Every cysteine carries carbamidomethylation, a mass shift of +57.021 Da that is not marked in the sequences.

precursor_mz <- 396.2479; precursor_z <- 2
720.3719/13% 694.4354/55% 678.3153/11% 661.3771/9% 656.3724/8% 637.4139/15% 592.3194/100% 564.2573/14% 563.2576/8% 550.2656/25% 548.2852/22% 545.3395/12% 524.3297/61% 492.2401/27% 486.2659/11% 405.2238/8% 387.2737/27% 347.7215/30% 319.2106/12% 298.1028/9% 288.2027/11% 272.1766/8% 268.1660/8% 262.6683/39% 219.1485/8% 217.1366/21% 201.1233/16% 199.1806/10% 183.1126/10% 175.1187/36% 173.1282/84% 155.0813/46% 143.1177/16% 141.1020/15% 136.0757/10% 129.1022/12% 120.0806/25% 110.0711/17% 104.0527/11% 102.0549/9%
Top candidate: PGIHVIR - confident, 99%
Modified residues: none | Elemental formula: C36H62N12O8 | Calculated mass: 790.4814 Da | Precursor error: -0.1 ppm | Cleavages seen: 6 of 6 | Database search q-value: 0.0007 | Observed mass: 790.481 Da | Peptide ends: one end was not made by the enzyme | Residues whose order the peaks leave open: none
Fragment annotation: 175.12 y1, 288.20 y2, 387.27 y3, 524.33 y4, 262.67 y4++, 637.41 y5, 319.21 y5++, 694.44 y6, 347.72 y6++, 155.08 b2, 268.17 b3, 405.22 b4, 110.07 immonium H

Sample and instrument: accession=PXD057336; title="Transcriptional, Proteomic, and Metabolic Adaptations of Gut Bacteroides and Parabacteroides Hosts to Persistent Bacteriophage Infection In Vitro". The proteins were cleaved with trypsin. Instrument = Orbitrap Exploris 480; fragmentation = HCD.